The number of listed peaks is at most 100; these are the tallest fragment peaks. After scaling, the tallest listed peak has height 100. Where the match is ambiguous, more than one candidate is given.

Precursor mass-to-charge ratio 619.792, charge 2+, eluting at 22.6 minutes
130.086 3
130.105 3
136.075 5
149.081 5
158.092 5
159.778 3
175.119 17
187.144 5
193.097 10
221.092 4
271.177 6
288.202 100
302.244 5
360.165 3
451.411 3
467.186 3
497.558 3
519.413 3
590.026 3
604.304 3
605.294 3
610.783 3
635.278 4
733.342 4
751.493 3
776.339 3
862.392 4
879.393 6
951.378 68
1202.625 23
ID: GYREENSDLR
Estimated confidence: firm
Elemental formula: C50H79N17O20
Calculated mass: 1237.5687 Da
Bond coverage: 6 of 9
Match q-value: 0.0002
What each peak is: 175.119 [y1] | 288.202 [y2] | 604.304 [y5] | 733.342 [y6] | 862.392 [y7] | 221.092 [b2] | 635.278 [b5] | 951.378 [b8] | 158.092 [y1-NH3] | 271.177 [y2-NH3] | 360.165 [b3-NH3] | 467.186 [b8-H2O²⁺] | 193.097 [a2] | 610.783 [parent-H2O²⁺] | 136.075 [imm. Y]

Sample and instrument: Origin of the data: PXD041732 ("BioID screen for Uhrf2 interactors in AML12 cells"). The sample was prepared from Mus musculus. Recorded for this sample: strain: AML12; material: hepatocyte cell line cells; genotype: doxycycline-inducible Uhrf2-BioID; treatment: doxycycline + MG-132; dose: doxycycline 10 ug/ml, MG-132 5 uM; medium: DMEM, 10% FBS, 1% penicillin/streptomycin, 50 uM biotin; extract: streptavidin pull-down of biotinylated proteins. The digest was prepared with trypsin. Spectra from Q Exactive HF.